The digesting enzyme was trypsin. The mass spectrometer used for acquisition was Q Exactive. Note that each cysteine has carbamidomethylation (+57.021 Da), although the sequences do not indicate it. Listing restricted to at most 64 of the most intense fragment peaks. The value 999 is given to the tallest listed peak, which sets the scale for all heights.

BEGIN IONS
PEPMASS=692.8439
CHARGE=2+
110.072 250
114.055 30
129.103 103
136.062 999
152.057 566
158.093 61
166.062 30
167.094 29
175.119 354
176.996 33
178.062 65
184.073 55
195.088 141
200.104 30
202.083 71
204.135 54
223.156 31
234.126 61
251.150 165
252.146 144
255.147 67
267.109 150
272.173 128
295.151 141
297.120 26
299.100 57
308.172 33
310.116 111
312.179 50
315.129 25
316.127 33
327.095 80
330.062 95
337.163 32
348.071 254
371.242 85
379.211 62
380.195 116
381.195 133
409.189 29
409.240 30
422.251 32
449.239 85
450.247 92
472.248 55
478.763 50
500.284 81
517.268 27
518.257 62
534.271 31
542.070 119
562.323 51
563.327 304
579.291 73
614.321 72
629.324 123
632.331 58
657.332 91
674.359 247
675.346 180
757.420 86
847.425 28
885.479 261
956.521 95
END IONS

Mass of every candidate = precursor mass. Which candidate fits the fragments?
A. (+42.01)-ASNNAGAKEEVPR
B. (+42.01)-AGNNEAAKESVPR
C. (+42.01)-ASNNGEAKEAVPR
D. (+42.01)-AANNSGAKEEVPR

A fits best. Matched b and y ions by option: 12 for A, 4 for B, 8 for C and 9 for D.

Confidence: 99%
Assigned peaks:
175.119  y1
885.479  y8
272.173  y2
629.324  y5
956.521  y9
757.420  y6
371.242  y3
500.284  y4
255.147  y2-NH3
379.211  y6^2
158.093  y1-NH3
478.763  y9^2
316.127  internal SNN
200.104  internal AGA
114.055  b1
297.120  b3-H2O
315.129  b3